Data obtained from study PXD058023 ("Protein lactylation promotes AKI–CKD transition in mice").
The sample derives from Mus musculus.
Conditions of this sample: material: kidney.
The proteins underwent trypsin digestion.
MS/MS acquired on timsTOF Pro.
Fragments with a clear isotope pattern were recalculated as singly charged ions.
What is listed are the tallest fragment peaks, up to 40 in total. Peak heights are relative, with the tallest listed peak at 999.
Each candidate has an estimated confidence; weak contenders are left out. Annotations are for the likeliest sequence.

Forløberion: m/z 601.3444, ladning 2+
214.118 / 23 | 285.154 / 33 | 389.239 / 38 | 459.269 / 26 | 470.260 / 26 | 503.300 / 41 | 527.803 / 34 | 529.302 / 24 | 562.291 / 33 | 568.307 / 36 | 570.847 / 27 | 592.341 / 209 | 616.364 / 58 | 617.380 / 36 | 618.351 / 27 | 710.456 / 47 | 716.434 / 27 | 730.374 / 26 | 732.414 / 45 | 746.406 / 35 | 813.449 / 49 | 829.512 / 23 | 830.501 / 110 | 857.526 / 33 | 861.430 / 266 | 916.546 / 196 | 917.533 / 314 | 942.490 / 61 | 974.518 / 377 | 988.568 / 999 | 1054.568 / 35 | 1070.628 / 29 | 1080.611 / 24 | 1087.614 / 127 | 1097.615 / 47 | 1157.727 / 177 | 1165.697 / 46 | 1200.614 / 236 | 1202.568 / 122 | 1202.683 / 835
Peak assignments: 214.118 (b(2)), 285.154 (b(3)), 389.239 (y(3)), 459.269 (y(7)^2), 470.260 (internal NIEI), 529.302 (internal SK(hib)NI), 568.307 (b(5)-18), 592.341 (precursor-18^2), 616.364 (y(5)), 813.449 (b(7)), 830.501 (y(6)), 917.533 (y(7)), 942.490 (b(8)), 988.568 (y(8)), 1070.628 (y(9)-17), 1087.614 (y(9))
Ranked matches:
1. NVASK(hib)NIEIK 90%
Modifications: hydroxyisobutyrylation on K5
Calculated monoisotopic mass: 1200.6714 Da
Precursor mass error: +2.4 ppm
Backbone bonds with an ion: 7 of 9
From protein: AP-3 complex subunit beta-1 (Ap3b1, Q9Z1T1)
Residues: 86-95
Species: Mus musculus
Residues the ladder does not order: N6-I7, I9-K10